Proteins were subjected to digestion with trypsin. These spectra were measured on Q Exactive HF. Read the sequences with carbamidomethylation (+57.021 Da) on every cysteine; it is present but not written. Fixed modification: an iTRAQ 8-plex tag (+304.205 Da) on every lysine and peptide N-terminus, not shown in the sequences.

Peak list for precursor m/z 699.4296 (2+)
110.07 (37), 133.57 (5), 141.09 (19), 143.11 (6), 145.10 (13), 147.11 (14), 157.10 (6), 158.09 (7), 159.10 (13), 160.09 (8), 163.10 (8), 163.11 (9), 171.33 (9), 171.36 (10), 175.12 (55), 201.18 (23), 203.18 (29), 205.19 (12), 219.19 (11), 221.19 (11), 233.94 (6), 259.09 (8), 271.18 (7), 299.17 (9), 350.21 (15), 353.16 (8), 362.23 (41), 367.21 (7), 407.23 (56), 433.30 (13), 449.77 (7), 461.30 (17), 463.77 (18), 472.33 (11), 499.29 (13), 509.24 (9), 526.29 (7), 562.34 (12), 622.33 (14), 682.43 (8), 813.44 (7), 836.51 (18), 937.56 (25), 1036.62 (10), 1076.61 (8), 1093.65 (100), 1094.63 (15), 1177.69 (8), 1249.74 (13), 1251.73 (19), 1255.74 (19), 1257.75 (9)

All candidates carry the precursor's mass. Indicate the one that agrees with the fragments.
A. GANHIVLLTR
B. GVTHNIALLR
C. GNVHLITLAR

B, i.e. GVTHNIALLR. How many b and y ions match? 3 for A, 12 for B and 3 for C.

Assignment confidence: almost certain
Labelled peaks:
175.12,y1
472.33,y4
836.51,y7
937.56,y8
1036.62,y9
362.23,b1
461.30,b2
562.34,b3
813.44,b5
407.23,b5²⁺
463.77,b6²⁺
499.29,b7²⁺
158.09,y1-NH3
271.18,y2-NH3
682.43,y6-NH3
1093.65,b8-NH3
433.30,a2
299.17,int NIA
353.16,int THN
110.07,H immonium